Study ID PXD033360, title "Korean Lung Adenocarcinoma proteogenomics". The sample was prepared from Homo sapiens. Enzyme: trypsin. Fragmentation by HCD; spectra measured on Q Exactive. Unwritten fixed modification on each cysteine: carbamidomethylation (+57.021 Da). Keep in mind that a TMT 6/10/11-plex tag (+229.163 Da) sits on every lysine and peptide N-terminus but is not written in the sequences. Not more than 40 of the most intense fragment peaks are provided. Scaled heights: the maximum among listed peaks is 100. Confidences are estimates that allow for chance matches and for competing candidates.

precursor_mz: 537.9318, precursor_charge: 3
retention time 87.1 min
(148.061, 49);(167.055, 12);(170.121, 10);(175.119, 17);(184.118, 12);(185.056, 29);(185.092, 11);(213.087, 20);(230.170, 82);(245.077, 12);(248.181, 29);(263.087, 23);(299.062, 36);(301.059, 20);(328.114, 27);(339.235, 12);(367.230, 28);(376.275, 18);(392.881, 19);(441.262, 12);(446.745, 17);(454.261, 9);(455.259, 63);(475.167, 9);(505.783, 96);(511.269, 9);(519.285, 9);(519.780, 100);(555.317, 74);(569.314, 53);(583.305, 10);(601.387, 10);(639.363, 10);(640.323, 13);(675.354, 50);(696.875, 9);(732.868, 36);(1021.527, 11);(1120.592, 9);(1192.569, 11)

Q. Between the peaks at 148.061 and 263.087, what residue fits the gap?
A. The separation is 115.026, consistent with aspartate (D) at residue mass 115.027.

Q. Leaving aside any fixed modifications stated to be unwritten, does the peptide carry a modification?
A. Nope.

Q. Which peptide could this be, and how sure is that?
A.
1. HSEGLREVPDDE	0.99

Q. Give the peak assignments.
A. 519.78 (b(7)++), 230.17 (cleaved tag), 455.26 (b(6)++), 569.31 (b(8)++), 675.35 (b(10)++), 148.06 (y(1)), 732.87 (b(11)++), 367.23 (b(1)), 328.11 (int(PDD)), 263.09 (y(2)), 213.09 (int(PD)), 446.75 (b(6)-NH3++), 640.32 (b(4)), 184.12 (b(1)++), 339.24 (a(1)), 245.08 (y(2)-H2O), 1021.53 (b(7)-NH3), 185.09 (int(PD-CO)), 583.31 (b(3)), 511.27 (b(7)-NH3++), 1120.59 (b(8)-NH3), 454.26 (b(2)), 475.17 (y(4))

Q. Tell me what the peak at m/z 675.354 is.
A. The annotation at m/z 675.354 is b(10)++, which stands for the first 10 residues (HSEGLREVPD), charge 2+.

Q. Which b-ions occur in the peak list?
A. b1, b2, b3, b4, b6, b7, b8, b10 and b11.